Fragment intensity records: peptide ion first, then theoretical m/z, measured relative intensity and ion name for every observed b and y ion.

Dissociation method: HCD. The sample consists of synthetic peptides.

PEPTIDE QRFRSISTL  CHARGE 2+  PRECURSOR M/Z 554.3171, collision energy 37
[488.770,1000] <b8^2>
[233.150,810] <y2>
[823.467,750] <y7>
[132.102,650] <y1>
[294.672,410] <b4^2>
[438.246,360] <b7^2>
[338.188,290] <b5^2>
[285.167,230] <b2>
[676.399,140] <y6>
[320.182,100] <y3>
[394.730,100] <b6^2>
[490.288,100] <y8^2>
[432.235,80] <b3>
[788.453,40] <b6>
[588.336,30] <b4>

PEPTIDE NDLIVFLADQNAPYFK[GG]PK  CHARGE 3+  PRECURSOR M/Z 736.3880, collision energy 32
[893.488,1000] <y6>
[343.161,960] <b3>
[230.077,530] <b2>
[244.166,330] <y2>
[964.525,290] <y7>
[456.245,180] <b4>
[486.303,180] <y3>
[1392.691,170] <y11>
[447.248,160] <y6^2>
[1078.568,160] <y8>
[633.372,140] <y4>
[147.113,130] <y1>
[1321.654,120] <y10>
[753.391,100] <y12^2>
[796.435,100] <y5>
[555.314,90] <b5>
[702.382,90] <b6>
[876.459,90] <y14^2>
[982.499,60] <b16^2>

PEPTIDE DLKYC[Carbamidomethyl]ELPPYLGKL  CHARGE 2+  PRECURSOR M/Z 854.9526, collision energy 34
[787.471,1000] <y7>
[317.218,200] <y3>
[520.277,170] <b4>
[922.434,170] <b7>
[260.197,150] <y2>
[690.419,130] <y6>
[430.302,110] <y4>
[1189.629,80] <y10>
[809.350,70] <b6>
[900.555,60] <y8>
[1352.692,60] <y11>
[357.213,50] <b3>
[229.118,40] <b2>
[593.366,40] <y5>
[680.307,40] <b5>
[740.897,40] <y12^2>
[1279.603,40] <b10>
[510.247,30] <b8^2>
[1019.487,30] <b8>
[558.773,20] <b9^2>
[1029.598,20] <y9>
[1392.687,20] <b11>
[132.102,10] <y1>
[595.318,10] <y10^2>

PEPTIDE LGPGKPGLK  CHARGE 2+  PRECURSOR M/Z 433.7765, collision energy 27
[348.724,1000] <y7^2>
[377.235,550] <y8^2>
[753.462,170] <y8>
[696.440,150] <y7>
[414.271,90] <y4>
[599.388,90] <y6>
[171.113,80] <b2>
[147.113,40] <y1>
[550.335,30] <b6>
[607.356,20] <b7>
[720.440,20] <b8>
[542.366,10] <y5>